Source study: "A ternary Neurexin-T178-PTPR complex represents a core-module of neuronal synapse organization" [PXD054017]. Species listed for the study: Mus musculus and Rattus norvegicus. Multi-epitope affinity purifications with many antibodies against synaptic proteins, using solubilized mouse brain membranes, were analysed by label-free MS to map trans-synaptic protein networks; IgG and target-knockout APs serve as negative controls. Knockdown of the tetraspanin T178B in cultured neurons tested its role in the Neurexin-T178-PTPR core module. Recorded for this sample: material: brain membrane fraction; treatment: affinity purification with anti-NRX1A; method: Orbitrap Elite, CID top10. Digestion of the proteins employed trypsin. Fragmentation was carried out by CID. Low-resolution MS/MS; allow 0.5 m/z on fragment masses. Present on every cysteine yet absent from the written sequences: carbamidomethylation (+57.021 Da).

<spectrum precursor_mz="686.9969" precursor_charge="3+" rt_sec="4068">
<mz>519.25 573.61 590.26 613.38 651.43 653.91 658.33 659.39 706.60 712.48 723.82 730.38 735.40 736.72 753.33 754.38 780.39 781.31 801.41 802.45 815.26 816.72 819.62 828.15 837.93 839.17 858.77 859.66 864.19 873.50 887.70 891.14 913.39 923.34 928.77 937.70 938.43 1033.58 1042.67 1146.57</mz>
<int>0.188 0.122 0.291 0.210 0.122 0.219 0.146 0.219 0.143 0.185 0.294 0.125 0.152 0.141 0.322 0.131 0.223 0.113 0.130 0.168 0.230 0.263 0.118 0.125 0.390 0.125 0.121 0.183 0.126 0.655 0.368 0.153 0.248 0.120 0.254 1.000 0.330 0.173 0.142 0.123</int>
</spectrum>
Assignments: y4 at 519.25, y5 at 590.26, y6 at 753.33, y7 at 913.39, y10++ at 659.39, y11++ at 723.82, y12++ at 780.39, y13++ at 837.93, y14++ at 873.50, y15++ at 937.70, b6 at 613.38, b9 at 1033.58, b10 at 1146.57, b11++ at 653.91, b12++ or y6-H2O at 735.40, y6 isotope at 754.38
Putative IDs:
#1 AIEADIEKYICYADQTR (0.99)
Modified residues: only the fixed ones | Monoisotopic mass: 2057.9728 Da | Share of listed intensity explained: 54% | Cleavages seen: 11 of 16 | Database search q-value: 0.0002 | Neutral mass: 2057.969 Da